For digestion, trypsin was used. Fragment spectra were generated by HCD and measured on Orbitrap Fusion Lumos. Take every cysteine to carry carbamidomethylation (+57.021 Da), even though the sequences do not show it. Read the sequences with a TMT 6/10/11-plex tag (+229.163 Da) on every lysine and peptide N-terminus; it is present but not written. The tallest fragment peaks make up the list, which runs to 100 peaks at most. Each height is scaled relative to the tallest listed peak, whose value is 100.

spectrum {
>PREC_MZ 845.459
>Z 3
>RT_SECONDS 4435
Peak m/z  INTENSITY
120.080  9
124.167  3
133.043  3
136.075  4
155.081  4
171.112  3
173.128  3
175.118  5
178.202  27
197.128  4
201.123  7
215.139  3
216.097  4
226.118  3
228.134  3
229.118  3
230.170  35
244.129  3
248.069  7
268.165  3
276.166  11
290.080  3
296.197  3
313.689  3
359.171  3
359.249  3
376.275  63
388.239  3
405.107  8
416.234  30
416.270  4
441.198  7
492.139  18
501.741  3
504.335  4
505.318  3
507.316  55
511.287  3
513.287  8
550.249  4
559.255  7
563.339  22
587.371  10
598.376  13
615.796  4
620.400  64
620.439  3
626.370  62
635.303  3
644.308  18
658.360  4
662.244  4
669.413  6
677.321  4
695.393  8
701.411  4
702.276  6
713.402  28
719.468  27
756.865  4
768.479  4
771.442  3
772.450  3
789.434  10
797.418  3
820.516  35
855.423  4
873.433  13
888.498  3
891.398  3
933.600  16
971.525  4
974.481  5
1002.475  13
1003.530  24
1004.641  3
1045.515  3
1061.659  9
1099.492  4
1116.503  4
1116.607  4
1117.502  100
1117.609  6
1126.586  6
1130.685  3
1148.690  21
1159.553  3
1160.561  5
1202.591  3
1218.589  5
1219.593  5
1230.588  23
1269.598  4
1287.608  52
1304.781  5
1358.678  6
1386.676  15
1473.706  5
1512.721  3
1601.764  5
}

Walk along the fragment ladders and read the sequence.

The precursor's neutral mass is 2533.355 Da, given m/z 845.459 and charge 3+.

Starting from water plus a proton (19.018), the y series reads from the C-terminus:
y1 376.275: +357.257 = K(+229.16)
y2 507.316: +131.041 = M
y3 620.400: +113.084 = L/I
y4 719.468: +99.068 = V
y5 820.516: +101.048 = T
y6 933.600: +113.084 = L/I
y7 1004.641: +71.041 = A
y8 1061.659: +57.018 = G
y9 1148.690: +87.031 = S
y ion 1304.781: +156.091 = a mass that would fit R, or G + V
How far from the last y ion to MH+? 1229.58 = a gap, left open

b ladder (N-terminus first), start = proton (1.007):
b ion 416.234: +415.227 = a mass that would fit W, or A + D, or E + G, after taking off the terminal +229.16
b ion 513.287: +97.053 = P
b ion 626.370: +113.083 = L/I
b ion 713.402: +87.032 = S
b ion 873.433: +160.031 = C(+57.02)
b ion 1002.475: +129.042 = E
b ion 1117.502: +115.027 = D
b ion 1230.588: +113.086 = L/I
b ion 1287.608: +57.020 = G
b ion 1386.676: +99.068 = V
b ion 1473.706: +87.030 = S
b ion 1601.764: +128.058 = a mass that would fit Q, or A + G

Putting the steps together: <415.227>PLSCEDLGVSGALTVLMK. This is not a full sequence. L is written for L/I.

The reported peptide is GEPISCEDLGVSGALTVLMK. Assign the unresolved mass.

415.227 = (tmt)-GE (calculated 415.227)
The peptide's calculated mass is 2533.354 Da.

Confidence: confident
Fragment matches:
mz,ion
1117.502,b8
620.400,y3
376.275,y1
626.370,b4
507.316,y2
1287.608,b10
230.170,whole tag
820.516,y5
416.234,b2
713.402,b5
719.468,y4
1230.588,b9
1148.690,y9
492.139,internal SCED
933.600,y6
1386.676,b11
1002.475,b7
598.376,a4
873.433,b6
1061.659,y8
405.107,internal CED
513.287,b3
695.393,b5-H2O
248.069,internal SC
201.123,internal IS
1358.678,a11
702.276,internal PISCED
974.481,a7
1601.764,b14
1473.706,b12
1304.781,y11
216.097,internal SGA
197.128,internal LT-H2O
1099.492,b8-H2O
855.423,b6-H2O
1269.598,b10-H2O
1130.685,y9-H2O
1202.591,a9
215.139,internal LT
388.239,a2
229.118,internal DL
133.043,imm C(cam)
173.128,internal IS-CO
290.080,internal CE
171.112,internal LG
1004.641,y7
244.129,internal GVS
1512.721,b13-H2O
226.118,internal GVS-H2O
359.249,y1-NH3
Another precursor seems to contribute: SVFPEVDIVVPGICIANTDTR (3+, m/z 844.45): y1 175.118, y2 276.166, b2 416.270, b3 563.339, y6 677.321, b5 789.434, b6 888.498, b7 1003.530, b8 1116.607